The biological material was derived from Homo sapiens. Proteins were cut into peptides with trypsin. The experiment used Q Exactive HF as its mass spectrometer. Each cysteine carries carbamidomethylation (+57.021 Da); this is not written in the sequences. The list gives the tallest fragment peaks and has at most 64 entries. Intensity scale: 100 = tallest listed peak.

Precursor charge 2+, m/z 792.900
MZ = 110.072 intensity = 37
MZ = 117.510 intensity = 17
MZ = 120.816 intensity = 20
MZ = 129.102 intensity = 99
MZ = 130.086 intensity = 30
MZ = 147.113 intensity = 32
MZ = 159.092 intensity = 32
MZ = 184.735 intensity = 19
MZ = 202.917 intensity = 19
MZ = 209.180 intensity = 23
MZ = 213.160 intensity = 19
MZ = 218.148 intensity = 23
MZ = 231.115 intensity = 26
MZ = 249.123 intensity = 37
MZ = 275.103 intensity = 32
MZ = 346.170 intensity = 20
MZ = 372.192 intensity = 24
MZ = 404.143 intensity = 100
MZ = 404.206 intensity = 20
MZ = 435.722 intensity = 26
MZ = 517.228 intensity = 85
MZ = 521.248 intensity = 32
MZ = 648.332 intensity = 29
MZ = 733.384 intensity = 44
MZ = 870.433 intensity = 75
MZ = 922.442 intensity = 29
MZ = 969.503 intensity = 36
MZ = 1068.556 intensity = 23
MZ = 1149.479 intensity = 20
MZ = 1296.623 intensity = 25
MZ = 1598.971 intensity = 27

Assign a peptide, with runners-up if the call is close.
1. [-17.0265]-QYELVVHTDIDAAK, 0.99

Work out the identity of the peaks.
| m/z | ion |
|---|---|
| 110.072 | immonium H |
| 129.102 | y1-18 |
| 130.086 | y1-17 |
| 147.113 | y1 |
| 213.160 | int LV |
| 218.148 | y2 |
| 275.103 | b2 |
| 404.143 | b3 |
| 435.722 | y8^2+ |
| 517.228 | b4 |
| 733.384 | y7 |
| 870.433 | y8 |
| 969.503 | y9 |
| 1068.556 | y10 |
| 1296.623 | b11 |

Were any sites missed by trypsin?
There are none.

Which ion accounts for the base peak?
At m/z 404.143: b3, corresponding to the first 3 residues (QYE), charge 1+.